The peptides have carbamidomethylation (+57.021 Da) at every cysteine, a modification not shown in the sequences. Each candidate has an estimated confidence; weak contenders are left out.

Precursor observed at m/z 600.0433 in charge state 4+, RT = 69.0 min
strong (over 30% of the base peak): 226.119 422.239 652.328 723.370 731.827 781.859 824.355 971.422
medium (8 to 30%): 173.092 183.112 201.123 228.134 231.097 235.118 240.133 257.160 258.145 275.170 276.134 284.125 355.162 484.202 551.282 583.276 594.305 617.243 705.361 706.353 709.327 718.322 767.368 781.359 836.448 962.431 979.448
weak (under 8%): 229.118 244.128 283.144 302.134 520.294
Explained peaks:
| m/z | ion |
|---|---|
| 275.170 | y(2) +QK |
| 422.239 | y(3) +F |
| 551.282 | y(4) +E |
| 652.328 | y(5) +T |
| 723.370 | y(6) +A |
| 836.448 | y(7) +I |
| 594.305 | y(15)+++ |
| 244.128 | b(2) +KD |
| 617.243 | b(5) +EED |
| 979.448 | b(8) +KPH |
| 731.827 | b(12)++ |
| 781.359 | b(13)++ +V |
| 257.160 | y(2)-H2O |
| 258.145 | y(2)-NH3 |
| 705.361 | y(6)-H2O |
| 226.119 | b(2)-H2O |
| 355.162 | b(3)-H2O |
| 484.202 | b(4)-H2O |
| 962.431 | b(8)-NH3 |
| 173.092 | AT internal |
| 201.123 | EV-CO internal |
| 229.118 | EV internal |
| 231.097 | TE internal |
| 235.118 | PH internal |
| 276.134 | FQ internal |
| 284.125 | ATE-H2O internal |
| 302.134 | ATE internal |
| 781.859 | b(13)++ iso1 |
Peptide call: KDEEDKPHPQEEVIATEFQK - 99%
Modified residues: none | Molecular formula: C104H161N27O38 | Calculated mass: 2396.1496 Da | Explained intensity: 76% | Backbone bonds with an ion: 10 of 19 | Protein match: Dehydrin (LOC100816984, C6TAX7) | Stretches of unproven order: K1-D2, E3-D5, K6-H8, P9-E12, Q19-K20

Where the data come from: Sample source (organism): Glycine max. Enzyme: trypsin. What were the spectra measured on? Q Exactive HF.